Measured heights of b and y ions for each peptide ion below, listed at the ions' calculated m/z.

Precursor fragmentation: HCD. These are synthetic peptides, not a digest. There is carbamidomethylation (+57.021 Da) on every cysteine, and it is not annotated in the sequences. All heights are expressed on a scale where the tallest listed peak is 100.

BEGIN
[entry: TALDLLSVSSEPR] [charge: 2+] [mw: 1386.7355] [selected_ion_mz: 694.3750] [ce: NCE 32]
m/z               intensidad (%)    asignación
173.09            47                b2
175.12            12                y1
272.17            45                y2
286.18            10                b3
401.20            44                b4
488.25            13                y4
514.29            21                b5
575.28            42                y5
627.37            5                 b6
674.35            26                y6
761.38            100               y7
874.46            58                y8
987.54            19                b10
987.55            19                y9
1102.57           28                y10
1215.66           10                y11
END

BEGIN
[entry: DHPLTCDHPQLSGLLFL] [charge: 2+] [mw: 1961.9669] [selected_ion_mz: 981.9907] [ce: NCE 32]
m/z               intensidad (%)    asignación
253.09            100               b2
279.17            10                y2
350.15            4                 b3
463.23            4                 b4
488.70            1                 b8^2
564.28            2                 b5
601.26            9                 b10^2
657.80            9                 b11^2
701.31            4                 b12^2
724.31            14                b6
729.83            25                b13^2
786.37            20                b14^2
839.34            5                 b7
842.91            5                 b15^2
916.44            2                 b16^2
976.39            13                b8
987.59            4                 y9
1124.65           1                 y10
1201.51           2                 b10
1314.59           2                 b11
1458.64           2                 b13
1500.75           2                 y13
1571.73           3                 b14
1613.84           1                 y14
1684.81           2                 b15
1710.89           8                 y15
END

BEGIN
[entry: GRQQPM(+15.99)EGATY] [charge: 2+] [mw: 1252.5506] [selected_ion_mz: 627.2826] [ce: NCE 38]
m/z               intensidad (%)    asignación
182.08            68                y1
214.13            13                b2
283.13            64                y2
284.15            6                 b5^2
342.19            17                b3
357.67            10                b6^2
422.19            7                 b7^2
450.70            16                b8^2
470.25            100               b4
486.22            10                b9^2
536.75            3                 b10^2
567.30            6                 b5
714.34            16                b6
784.32            7                 y7
843.38            15                b7
900.40            21                b8
971.44            31                b9
1072.48           6                 b10
END

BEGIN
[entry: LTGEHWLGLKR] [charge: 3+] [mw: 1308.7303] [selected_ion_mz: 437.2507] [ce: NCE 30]
m/z               intensidad (%)    asignación
175.12            16                y1
208.65            1                 y3^2
215.14            8                 b2
237.16            1                 y4^2
269.63            1                 b5^2
293.71            1                 y5^2
303.21            3                 y2
362.67            1                 b6^2
386.75            3                 y6^2
416.30            2                 y3
419.22            1                 b7^2
455.27            41                y7^2
473.32            29                y4
519.80            5                 y8^2
538.26            2                 b5
548.31            58                y9^2
586.40            30                y5
598.83            100               y10^2
724.34            3                 b6
772.48            31                y6
894.45            2                 b8
909.54            4                 y7
1038.58           1                 y8
END

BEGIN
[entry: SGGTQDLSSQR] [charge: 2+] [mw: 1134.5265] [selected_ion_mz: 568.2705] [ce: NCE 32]
m/z               intensidad (%)    asignación
145.06            13                b2
175.12            11                y1
202.08            16                b3
303.13            14                b4
303.18            7                 y2
390.21            26                y3
417.21            6                 y7^2
431.19            4                 b5
467.73            5                 y8^2
477.24            79                y4
546.22            6                 b6
590.33            53                y5
659.30            2                 b7
705.35            100               y6
833.41            59                y7
934.46            8                 y8
991.48            7                 y9
1048.50           2                 y10
END

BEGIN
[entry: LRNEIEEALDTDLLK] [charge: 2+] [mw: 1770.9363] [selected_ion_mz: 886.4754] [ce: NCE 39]
m/z               intensidad (%)    asignación
147.11            55                y1
260.20            32                y2
270.19            8                 b2
373.28            9                 y3
384.24            4                 b3
442.73            11                b7^2
478.25            11                b8^2
488.31            4                 y4
513.28            21                b4
589.36            8                 y5
592.30            3                 b10^2
626.36            18                b5
704.38            3                 y6
755.40            32                b6
884.45            54                b7
955.48            59                b8
1068.57           16                b9
1146.59           2                 y10
1183.60           54                b10
1284.64           4                 b11
1399.67           100               b12
1512.75           5                 b13
END

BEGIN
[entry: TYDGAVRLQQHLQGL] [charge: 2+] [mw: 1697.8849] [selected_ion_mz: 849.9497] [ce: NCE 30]
m/z               intensidad (%)    asignación
132.10            5                 y1
265.12            9                 b2
317.18            19                y3
380.15            6                 b3
430.27            9                 y4
437.17            2                 b4
508.20            3                 b5
566.79            8                 b10^2
567.32            19                y5
596.35            1                 y10^2
607.27            1                 b6
635.32            100               b11^2
660.38            31                y12^2
691.86            62                b12^2
695.38            5                 y6
717.89            10                y13^2
755.89            88                b13^2
763.37            8                 b7
784.40            27                b14^2
799.43            2                 y14^2
823.44            3                 y7
876.46            7                 b8
936.53            3                 y8
1004.52           21                b9
1092.63           6                 y9
1132.57           49                b10
1191.70           3                 y10
1262.73           1                 y11
1269.63           26                b11
1319.75           3                 y12
1382.72           21                b12
1434.78           5                 y13
END

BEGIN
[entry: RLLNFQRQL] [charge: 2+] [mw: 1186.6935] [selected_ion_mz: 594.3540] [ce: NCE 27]
m/z               intensidad (%)    asignación
132.10            4                 y1
260.16            10                y2
270.19            7                 b2
383.28            17                b3
416.26            5                 y3
464.78            100               b7^2
497.32            22                b4
528.81            32                b8^2
544.32            7                 y4
644.39            21                b5
691.39            8                 y5
772.45            29                b6
805.43            8                 y6
918.52            15                y7
1031.60           26                y8
END

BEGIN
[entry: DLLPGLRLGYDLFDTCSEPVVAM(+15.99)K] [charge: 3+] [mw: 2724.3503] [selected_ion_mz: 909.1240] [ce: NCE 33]
m/z               intensidad (%)    asignación
147.11            8                 y1
229.12            100               b2
294.15            21                y2
330.69            5                 y6^2
342.20            13                b3
365.19            50                y3
464.25            28                y4
518.74            6                 y9^2
563.32            4                 y5
660.37            64                y6
789.42            16                y7
845.45            3                 b15^2
876.45            32                y8
1036.48           15                y9
1098.63           4                 b10
1137.53           12                y10
1192.58           19                y21^2
1213.66           29                b11
1252.55           9                 y11
1326.74           16                b12
1399.62           4                 y12
1473.81           8                 b13
1588.84           7                 b14
END

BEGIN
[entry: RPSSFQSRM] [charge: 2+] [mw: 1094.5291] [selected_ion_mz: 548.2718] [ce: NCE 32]
m/z               intensidad (%)    asignación
150.06            15                y1
393.19            6                 y3
428.23            7                 b4
470.22            20                y8^2
473.75            61                b8^2
575.29            26                b5
703.35            34                b6
755.35            13                y6
790.38            21                b7
842.38            24                y7
939.44            100               y8
END

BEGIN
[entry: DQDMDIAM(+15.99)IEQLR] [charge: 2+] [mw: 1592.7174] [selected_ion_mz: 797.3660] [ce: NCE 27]
m/z               intensidad (%)    asignación
175.12            19                y1
244.09            44                b2
288.20            11                y2
359.12            69                b3
416.26            21                y3
490.16            12                b4
545.30            32                y4
605.19            30                b5
658.39            24                y5
718.27            14                b6
805.42            32                y6
876.46            100               y7
936.34            5                 b8
989.54            29                y8
1104.57           50                y9
1235.61           15                y10
1350.64           33                y11
END

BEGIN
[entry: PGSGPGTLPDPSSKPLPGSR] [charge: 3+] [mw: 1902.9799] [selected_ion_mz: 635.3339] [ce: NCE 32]
m/z               intensidad (%)    asignación
155.08            15                b2
175.12            4                 y1
242.11            9                 b3
299.14            8                 b4
313.68            4                 y6^2
416.23            14                y4
464.76            5                 y9^2
513.29            100               y10^2
529.31            4                 y5
554.26            5                 b7
619.33            19                y12^2
626.36            80                y6
667.34            13                b8
675.87            6                 y13^2
726.40            4                 y14^2
831.94            6                 y17^2
841.49            6                 y8
875.46            7                 y18^2
879.42            37                b10
903.97            7                 y19^2
928.52            5                 y9
1025.57           14                y10
1140.60           4                 y11
1237.65           13                y12
END

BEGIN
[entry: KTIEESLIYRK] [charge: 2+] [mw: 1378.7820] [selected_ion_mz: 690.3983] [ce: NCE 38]
m/z               intensidad (%)    asignación
147.11            23                y1
230.15            14                b2
303.21            11                y2
466.28            14                y3
579.36            17                y4
779.48            51                y6
908.52            75                y7
1037.56           100               y8
1150.65           87                y9
1233.68           18                b10
1251.69           89                y10
END

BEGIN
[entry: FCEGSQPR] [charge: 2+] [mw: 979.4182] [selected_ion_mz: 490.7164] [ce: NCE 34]
m/z               intensidad (%)    asignación
175.12            4                 y1
272.17            18                y2
308.11            18                b2
400.23            3                 y3
417.18            10                y7^2
437.15            2                 b3
487.26            9                 y4
544.28            66                y5
673.33            100               y6
833.36            29                y7
END